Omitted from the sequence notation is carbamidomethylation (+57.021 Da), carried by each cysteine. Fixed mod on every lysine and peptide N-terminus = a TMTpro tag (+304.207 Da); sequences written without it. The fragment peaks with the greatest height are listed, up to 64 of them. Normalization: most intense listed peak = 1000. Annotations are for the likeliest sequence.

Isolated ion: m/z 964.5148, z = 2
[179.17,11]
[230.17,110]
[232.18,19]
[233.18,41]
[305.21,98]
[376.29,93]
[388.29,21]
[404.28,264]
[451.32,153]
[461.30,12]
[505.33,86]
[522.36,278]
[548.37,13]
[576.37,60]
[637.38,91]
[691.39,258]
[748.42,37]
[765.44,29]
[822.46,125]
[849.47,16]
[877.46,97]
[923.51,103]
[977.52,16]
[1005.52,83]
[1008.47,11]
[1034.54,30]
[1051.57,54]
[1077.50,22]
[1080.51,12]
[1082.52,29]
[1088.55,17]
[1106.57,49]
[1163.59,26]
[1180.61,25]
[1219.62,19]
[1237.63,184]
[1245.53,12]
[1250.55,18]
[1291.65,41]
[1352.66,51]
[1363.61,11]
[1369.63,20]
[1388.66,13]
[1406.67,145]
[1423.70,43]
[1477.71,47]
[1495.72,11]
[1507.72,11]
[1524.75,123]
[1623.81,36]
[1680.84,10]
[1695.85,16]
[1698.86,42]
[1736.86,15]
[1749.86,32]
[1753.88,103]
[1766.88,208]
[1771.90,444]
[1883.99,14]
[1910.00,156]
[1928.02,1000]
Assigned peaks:
- prec, 1928.02
- y2, 522.36
- b1, 404.28
- b4, 691.39
- y9, 1237.63
- y1, 451.32
- b11, 1406.67
- y5, 822.46
- y12, 1524.75
- y6, 923.51
- intact tag, 305.21
- b6, 877.46
- a1, 376.29
- y3, 637.38
- b2, 505.33
- b7, 1005.52
- b3, 576.37
- y7, 1051.57
- y10, 1352.66
- b8, 1106.57
- b12, 1477.71
- y11, 1423.70
- b10, 1291.65
- b5, 748.42
- y7-NH3, 1034.54
- y4, 765.44
- b9, 1163.59
- y8, 1180.61
- y9-H2O, 1219.62
- b8-H2O, 1088.55
- a6, 849.47
- a7, 977.52
- b11-H2O, 1388.66
- a3, 548.37
- y12-NH3, 1507.72
Proposed peptide: VTADGEQTGQDAK
Confidence: 99%
Alternative assignments: n/a
Mods: only the fixed ones | Chemical formula: C68[13C]14H136N18[15N]4O30 | Precursor error: +0.3 ppm | Intensity explained: 72% | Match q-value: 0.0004 | Organism: Python bivittatus | Order not fixed by the main ion series: none

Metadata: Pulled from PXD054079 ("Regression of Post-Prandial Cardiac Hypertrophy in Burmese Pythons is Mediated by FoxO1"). The sample analysed here came from Python bivittatus. Experimental condition: material: heart ventricle tissue; mixed: pooled feeding timepoints (TMT multiplex). The digesting enzyme was trypsin. Spectra from Q Exactive HF-X. Processing: isotope clusters collapsed and converted to charge 1; other peaks left as measured.